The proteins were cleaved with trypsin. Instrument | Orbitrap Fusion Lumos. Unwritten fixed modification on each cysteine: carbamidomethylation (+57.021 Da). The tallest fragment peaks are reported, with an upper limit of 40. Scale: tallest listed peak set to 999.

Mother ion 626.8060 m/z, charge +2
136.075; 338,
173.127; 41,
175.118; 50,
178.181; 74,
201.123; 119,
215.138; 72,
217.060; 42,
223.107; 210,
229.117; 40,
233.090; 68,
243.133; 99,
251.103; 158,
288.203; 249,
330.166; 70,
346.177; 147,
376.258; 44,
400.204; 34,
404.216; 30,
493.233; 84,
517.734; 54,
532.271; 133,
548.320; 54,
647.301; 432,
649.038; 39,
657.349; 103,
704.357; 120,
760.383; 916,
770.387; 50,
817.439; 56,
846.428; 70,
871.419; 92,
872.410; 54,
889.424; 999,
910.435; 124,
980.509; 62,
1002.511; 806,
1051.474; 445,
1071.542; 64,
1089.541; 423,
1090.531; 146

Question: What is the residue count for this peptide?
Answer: A total of 10 residues.

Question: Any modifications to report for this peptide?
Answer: None.

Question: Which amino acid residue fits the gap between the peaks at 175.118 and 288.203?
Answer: It works out to 113.085, which fits leucine or isoleucine (L/I) (residue mass 113.084).

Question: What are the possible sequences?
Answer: YSLEIDEDLR
Probability correct: 0.99
Close rivals: none found

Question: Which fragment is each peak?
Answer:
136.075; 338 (imm Y),
173.127; 41 (int. SL-CO),
175.118; 50 (y1),
178.181; 74 (?),
201.123; 119 (int. SL),
215.138; 72 (int. LE-CO),
217.060; 42 (?),
223.107; 210 (a2),
229.117; 40 (int. ID),
233.090; 68 (b2-H2O),
243.133; 99 (int. LE),
251.103; 158 (b2),
288.203; 249 (y2),
330.166; 70 (int. SLE),
346.177; 147 (b3-H2O),
376.258; 44 (?),
400.204; 34 (?),
404.216; 30 (?),
493.233; 84 (b4),
517.734; 54 (?),
532.271; 133 (y4),
548.320; 54 (?),
647.301; 432 (y5),
649.038; 39 (?),
657.349; 103 (?),
704.357; 120 (?),
760.383; 916 (y6),
770.387; 50 (?),
817.439; 56 (?),
846.428; 70 (?),
871.419; 92 (y7-H2O),
872.410; 54 (?),
889.424; 999 (y7),
910.435; 124 (?),
980.509; 62 (?),
1002.511; 806 (y8),
1051.474; 445 (?),
1071.542; 64 (y9-H2O),
1089.541; 423 (y9),
1090.531; 146 (?)